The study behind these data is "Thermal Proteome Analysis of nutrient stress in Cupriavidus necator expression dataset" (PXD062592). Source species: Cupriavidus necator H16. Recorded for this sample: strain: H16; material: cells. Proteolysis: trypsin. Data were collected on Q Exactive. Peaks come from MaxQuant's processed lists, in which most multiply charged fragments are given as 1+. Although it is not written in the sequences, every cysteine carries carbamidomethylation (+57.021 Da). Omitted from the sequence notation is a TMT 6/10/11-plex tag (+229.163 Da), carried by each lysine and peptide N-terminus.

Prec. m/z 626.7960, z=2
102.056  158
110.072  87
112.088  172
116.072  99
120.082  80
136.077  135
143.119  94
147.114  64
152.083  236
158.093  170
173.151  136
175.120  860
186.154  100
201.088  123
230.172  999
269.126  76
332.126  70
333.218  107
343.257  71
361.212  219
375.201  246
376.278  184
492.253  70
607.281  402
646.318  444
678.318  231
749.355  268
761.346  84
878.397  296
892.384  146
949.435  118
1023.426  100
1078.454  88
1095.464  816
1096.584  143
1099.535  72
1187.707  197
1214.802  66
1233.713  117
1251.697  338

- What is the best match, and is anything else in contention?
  {"MMDAAEAER": "99%"}

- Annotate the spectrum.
  102.056 imm E, 112.088 imm R-NH3, 158.093 y1-NH3, 175.120 y1, 201.088 int AE, 230.172 tag ion, 333.218 a1, 361.212 b1, 375.201 y3, 492.253 b2, 607.281 b3, 646.318 y6, 678.318 b4, 749.355 b5, 761.346 y7, 878.397 b6, 892.384 y8, 949.435 b7

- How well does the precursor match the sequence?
  m/z calculated: 626.7968. Resulting error: -1.3 ppm.